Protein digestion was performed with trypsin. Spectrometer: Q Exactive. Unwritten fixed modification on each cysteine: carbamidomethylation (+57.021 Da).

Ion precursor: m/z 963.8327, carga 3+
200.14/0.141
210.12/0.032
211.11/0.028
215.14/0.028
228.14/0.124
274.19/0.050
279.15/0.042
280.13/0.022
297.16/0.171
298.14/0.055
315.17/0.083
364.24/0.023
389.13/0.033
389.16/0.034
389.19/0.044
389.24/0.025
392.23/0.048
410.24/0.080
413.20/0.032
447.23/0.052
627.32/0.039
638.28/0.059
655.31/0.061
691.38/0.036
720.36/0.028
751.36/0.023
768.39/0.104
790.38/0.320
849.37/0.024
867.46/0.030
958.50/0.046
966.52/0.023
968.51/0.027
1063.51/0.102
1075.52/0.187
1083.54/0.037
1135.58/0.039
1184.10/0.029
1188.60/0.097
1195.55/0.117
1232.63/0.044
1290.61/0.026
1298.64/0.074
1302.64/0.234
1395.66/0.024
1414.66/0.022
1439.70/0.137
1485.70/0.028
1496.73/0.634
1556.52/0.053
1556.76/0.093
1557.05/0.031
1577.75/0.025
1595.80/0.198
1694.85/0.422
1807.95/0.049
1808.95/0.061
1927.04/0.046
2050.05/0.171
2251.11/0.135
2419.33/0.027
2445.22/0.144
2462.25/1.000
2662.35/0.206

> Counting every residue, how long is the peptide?
It has 26 residues.

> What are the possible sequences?
QVSLPLSDNQIVVGHNIIGDYHSEVR
Estimated confidence: 0.98

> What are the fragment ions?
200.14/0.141 n/a
210.12/0.032 b2-H2O
211.11/0.028 b2-NH3
215.14/0.028 n/a
228.14/0.124 b2
274.19/0.050 y2
279.15/0.042 n/a
280.13/0.022 n/a
297.16/0.171 b3-H2O
298.14/0.055 b3-NH3
315.17/0.083 b3
364.24/0.023 n/a
389.13/0.033 n/a
389.16/0.034 n/a
389.19/0.044 n/a
389.24/0.025 n/a
392.23/0.048 n/a
410.24/0.080 b4-H2O
413.20/0.032 int PLSD
447.23/0.052 n/a
627.32/0.039 y5
638.28/0.059 n/a
655.31/0.061 int PLSDNQ
691.38/0.036 n/a
720.36/0.028 y12++
751.36/0.023 n/a
768.39/0.104 n/a
790.38/0.320 y6
849.37/0.024 n/a
867.46/0.030 n/a
958.50/0.046 n/a
966.52/0.023 n/a
968.51/0.027 y17++
1063.51/0.102 n/a
1075.52/0.187 y9
1083.54/0.037 n/a
1135.58/0.039 n/a
1184.10/0.029 n/a
1188.60/0.097 y10
1195.55/0.117 n/a
1232.63/0.044 n/a
1290.61/0.026 n/a
1298.64/0.074 n/a
1302.64/0.234 y11
1395.66/0.024 n/a
1414.66/0.022 n/a
1439.70/0.137 y12
1485.70/0.028 n/a
1496.73/0.634 y13
1556.52/0.053 n/a
1556.76/0.093 n/a
1557.05/0.031 n/a
1577.75/0.025 n/a
1595.80/0.198 y14
1694.85/0.422 y15
1807.95/0.049 y16
1808.95/0.061 y16 iso1
1927.04/0.046 n/a
2050.05/0.171 y18
2251.11/0.135 n/a
2419.33/0.027 n/a
2445.22/0.144 y22-NH3
2462.25/1.000 y22
2662.35/0.206 y24